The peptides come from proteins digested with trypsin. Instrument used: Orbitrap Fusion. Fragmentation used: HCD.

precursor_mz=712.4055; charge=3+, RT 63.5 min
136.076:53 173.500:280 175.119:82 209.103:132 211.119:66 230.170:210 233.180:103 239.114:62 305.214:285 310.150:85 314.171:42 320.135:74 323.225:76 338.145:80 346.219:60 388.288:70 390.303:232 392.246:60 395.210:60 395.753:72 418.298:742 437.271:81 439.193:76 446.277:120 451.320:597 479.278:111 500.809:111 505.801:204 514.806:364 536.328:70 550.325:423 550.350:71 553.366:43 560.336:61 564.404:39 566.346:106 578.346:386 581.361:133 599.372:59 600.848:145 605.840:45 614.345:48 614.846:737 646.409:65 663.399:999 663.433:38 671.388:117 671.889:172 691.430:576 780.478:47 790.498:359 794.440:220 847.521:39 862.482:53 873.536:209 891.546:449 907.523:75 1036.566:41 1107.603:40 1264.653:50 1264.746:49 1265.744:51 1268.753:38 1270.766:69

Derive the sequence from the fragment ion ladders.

The precursor ion at m/z 712.4055 carries charge 3+, so its neutral mass is 2134.195 Da.

The y-ion series, read from the C-terminus, with a start of 19.018 (water plus a proton):
y1 451.320: +432.302 = K(+304.21)
y2 566.346: +115.026 = D
y3 663.399: +97.053 = P
y4 794.440: +131.041 = M
y5 907.523: +113.083 = L/I
y6 1036.566: +129.043 = E
y7 1107.603: +71.037 = A
MH+ - last y ion: 1027.60 = a gap (residues unknown)

The b ions, taken from the N-terminus, build up from a proton (1.007):
b1 392.246: +391.239 = S with the terminal +304.21
b2 479.278: +87.032 = S
b3 578.346: +99.068 = V
b4 691.430: +113.084 = L/I
b5 790.498: +99.068 = V
b6 891.546: +101.048 = T

Between the cleavages of b 891.546 and y 1107.603, by the precursor mass: 137.06 = H

(tmtpro)-SSVLVTHAELMPDK(tmtpro) matches; calculated mass 2134.195 Da. The mass differences alone cannot distinguish L from I.

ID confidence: almost certain, 99%
Fragment annotation: 451.320 = y_1 | 566.346 = y_2 | 663.399 = y_3 | 794.440 = y_4 | 907.523 = y_5 | 1036.566 = y_6 | 1107.603 = y_7 | 392.246 = b_1 | 479.278 = b_2 | 578.346 = b_3 | 691.430 = b_4 | 790.498 = b_5 | 891.546 = b_6 | 514.806 = b_7 2+ | 550.325 = b_8 2+ | 614.846 = b_9 2+ | 671.388 = b_10 2+ | 560.336 = b_3-H2O | 873.536 = b_6-H2O | 505.801 = b_7-H2O 2+ | 605.840 = b_9-H2O 2+ | 550.350 = a_3 | 663.433 = a_4 | 209.103 = int HA | 211.119 = int TH-CO | 239.114 = int TH | 310.150 = int THA | 314.171 = int AEL | 320.135 = int HAE-H2O | 338.145 = int HAE | 439.193 = int THAE | 305.214 = whole tag | 671.889 = b_10 2+ iso1